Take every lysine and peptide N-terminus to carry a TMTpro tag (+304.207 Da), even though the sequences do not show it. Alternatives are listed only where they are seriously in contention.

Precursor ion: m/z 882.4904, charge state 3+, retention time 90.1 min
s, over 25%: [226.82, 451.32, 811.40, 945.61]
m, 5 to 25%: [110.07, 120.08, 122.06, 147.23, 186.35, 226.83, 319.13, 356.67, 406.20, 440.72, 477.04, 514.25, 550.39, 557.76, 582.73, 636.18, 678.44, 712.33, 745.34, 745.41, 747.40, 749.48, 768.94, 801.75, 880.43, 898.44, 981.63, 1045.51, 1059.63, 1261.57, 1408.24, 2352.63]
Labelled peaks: 120.08 immonium F, 451.32 y1, 550.39 y2, 678.44 y3, 712.33 b3, 747.40 b4-CH4SO, 749.48 y4, 811.40 b4, 880.43 b5-H2O, 898.44 b5, 945.61 y6, 1045.51 b6, 1059.63 y7, 1261.57 b8
Best match: MEM[Oxidation]VSFSELVLNPVAQVK, 0.50; M[Oxidation]EMVSFSELVLNPVAQVK, 0.45
The fragments leave the site open.

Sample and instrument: Digestion: trypsin. Run on Orbitrap Fusion Lumos.